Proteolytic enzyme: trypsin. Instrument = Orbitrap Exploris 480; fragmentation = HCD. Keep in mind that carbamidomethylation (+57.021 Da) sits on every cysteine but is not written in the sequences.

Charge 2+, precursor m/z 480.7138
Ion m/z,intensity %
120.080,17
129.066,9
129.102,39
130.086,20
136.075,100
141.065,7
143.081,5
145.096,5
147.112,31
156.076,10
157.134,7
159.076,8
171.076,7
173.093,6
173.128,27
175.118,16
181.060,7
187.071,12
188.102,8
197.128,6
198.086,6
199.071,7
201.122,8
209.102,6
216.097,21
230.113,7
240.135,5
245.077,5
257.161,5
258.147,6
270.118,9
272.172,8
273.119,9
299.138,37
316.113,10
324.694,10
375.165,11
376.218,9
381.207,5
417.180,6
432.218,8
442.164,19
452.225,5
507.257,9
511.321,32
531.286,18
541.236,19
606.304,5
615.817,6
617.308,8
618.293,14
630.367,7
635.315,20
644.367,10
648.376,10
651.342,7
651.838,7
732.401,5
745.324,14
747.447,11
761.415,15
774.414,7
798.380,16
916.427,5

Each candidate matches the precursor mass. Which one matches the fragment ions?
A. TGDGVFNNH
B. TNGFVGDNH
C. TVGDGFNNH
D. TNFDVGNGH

B; TNGFVGDNH. Matches (b and y ions) = 3 for A, 7 for B, 4 for C and 3 for D.

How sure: 0.99
Matched peaks: 216.097 (b2), 442.164 (y4), 541.236 (y5), 120.080 (immonium F), 745.324 (y7), 156.076 (y1), 270.118 (y2), 273.119 (b3), 188.102 (a2), 199.071 (b2-NH3), 198.086 (b2-H2O)